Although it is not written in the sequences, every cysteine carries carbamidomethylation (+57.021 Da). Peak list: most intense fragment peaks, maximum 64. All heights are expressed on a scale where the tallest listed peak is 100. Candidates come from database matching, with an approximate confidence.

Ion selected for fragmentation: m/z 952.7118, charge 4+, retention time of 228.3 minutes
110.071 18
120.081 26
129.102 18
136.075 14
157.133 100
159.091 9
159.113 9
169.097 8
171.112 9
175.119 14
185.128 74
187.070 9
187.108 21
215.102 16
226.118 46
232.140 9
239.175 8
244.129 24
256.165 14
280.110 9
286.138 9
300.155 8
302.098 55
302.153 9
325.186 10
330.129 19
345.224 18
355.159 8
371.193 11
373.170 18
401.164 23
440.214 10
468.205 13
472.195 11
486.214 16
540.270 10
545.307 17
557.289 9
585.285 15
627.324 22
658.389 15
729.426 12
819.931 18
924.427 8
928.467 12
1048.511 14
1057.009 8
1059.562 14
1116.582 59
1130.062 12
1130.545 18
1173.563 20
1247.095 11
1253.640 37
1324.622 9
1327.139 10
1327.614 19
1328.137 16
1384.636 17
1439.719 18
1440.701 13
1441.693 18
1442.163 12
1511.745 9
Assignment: ALADDVVGSVLDCFSFQETDKAWHGGCLALAELGR
Reliability: 99%
Lower-ranked matches: nothing close
Mods: only the fixed ones
Formula: C166H255N45O54S2
Intensity explained: 70%
Backbone bonds with an ion: 20 of 34
Source protein: Tubulin-specific chaperone D (TBCD, Q9BTW9)
Organism: Homo sapiens
Observed mass: 3806.818 Da
Order taken from the database: A1-L2, V7-L11, D12-C13, F16-D20, K21-A22, G26-L28, A31-E32
Assigned peaks: y1 (175.12), y2 (232.14), y3 (345.22), y5 (545.31), y6 (658.39), y7 (729.43), y10 (1059.56), y11 (1116.58), y12 (1253.64), y12^2 (627.32), y13 (1439.72), y15^2 (819.93), y20^2 (1130.06), y21^2 (1173.56), y22^2 (1247.10), y24^2 (1384.64), b2 (185.13), b3 (256.17), b4 (371.19), b5 (486.21), b6 (585.29), b5-H2O (468.21), a2 (157.13), a6 (557.29), internal SV-CO (159.11), internal SV-H2O (169.10), internal LG (171.11), internal AD (187.07), internal SV (187.11), internal DV (215.10), internal DK (244.13), internal LAD (300.16), internal ADD (302.10), internal DDV (330.13), internal ADDV (401.16), H immonium (110.07), F immonium (120.08), W immonium (159.09)

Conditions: Organism(s): Homo sapiens. The sample: strain: ZR-75-1; material: cultured breast cancer cells; health: breast carcinoma cell line; method: label-free LC-MS/MS, Q Exactive. The digest was prepared with trypsin. Precursor fragmentation: HCD.